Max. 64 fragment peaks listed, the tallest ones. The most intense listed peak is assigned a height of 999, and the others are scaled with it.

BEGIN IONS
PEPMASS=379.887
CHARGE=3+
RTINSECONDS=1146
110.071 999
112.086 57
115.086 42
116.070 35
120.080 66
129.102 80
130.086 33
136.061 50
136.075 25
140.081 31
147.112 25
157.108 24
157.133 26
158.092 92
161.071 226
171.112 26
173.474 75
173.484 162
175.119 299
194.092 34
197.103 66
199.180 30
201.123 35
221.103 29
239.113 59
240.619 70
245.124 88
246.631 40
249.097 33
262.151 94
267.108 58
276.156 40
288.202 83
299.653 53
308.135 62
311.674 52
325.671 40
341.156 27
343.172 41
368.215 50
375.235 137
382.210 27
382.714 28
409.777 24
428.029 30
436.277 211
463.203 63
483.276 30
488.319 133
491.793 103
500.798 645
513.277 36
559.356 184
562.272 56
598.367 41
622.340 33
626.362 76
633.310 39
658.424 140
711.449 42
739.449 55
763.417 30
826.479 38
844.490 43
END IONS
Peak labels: 175.12 y1, 262.15 y2, 375.24 y3, 488.32 y4, 559.36 y5, 658.42 y6, 436.28 y8^2, 500.80 y9^2, 267.11 b2, 240.62 b4^2, 325.67 b6^2, 763.42 b7, 382.21 b7^2, 157.11 y1-H2O, 158.09 y1-NH3, 245.12 y2-NH3, 491.79 y9-H2O^2, 249.10 b2-H2O, 463.20 b4-NH3, 562.27 b5-NH3, 633.31 b6-NH3, 239.11 a2, 171.11 int VA, 201.12 int LS, 343.17 int EGR, 110.07 imm H, 112.09 imm R-NH3
Assignment: HEGRVALLSR
How sure: 99%
Other possibilities: none in contention
Modifications: none
Elemental formula: C48H84N18O14
Monoisotopic mass: 1136.6414 Da
Matched intensity: 66%
Cleavages seen: 8 of 9
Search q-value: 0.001
Protein: 3-isopropylmalate dehydratase small subunit (leuD, T0BXI3)
Observed mass: 1136.639 Da
Order not fixed by the main ion series: G3-R4

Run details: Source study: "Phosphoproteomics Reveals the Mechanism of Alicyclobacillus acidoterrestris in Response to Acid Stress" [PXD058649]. This one is from Alicyclobacillus acidoterrestris. Recorded for this sample: material: cells; medium: AAM medium. The enzyme used for digestion was trypsin. These are HCD spectra acquired on Q Exactive HF.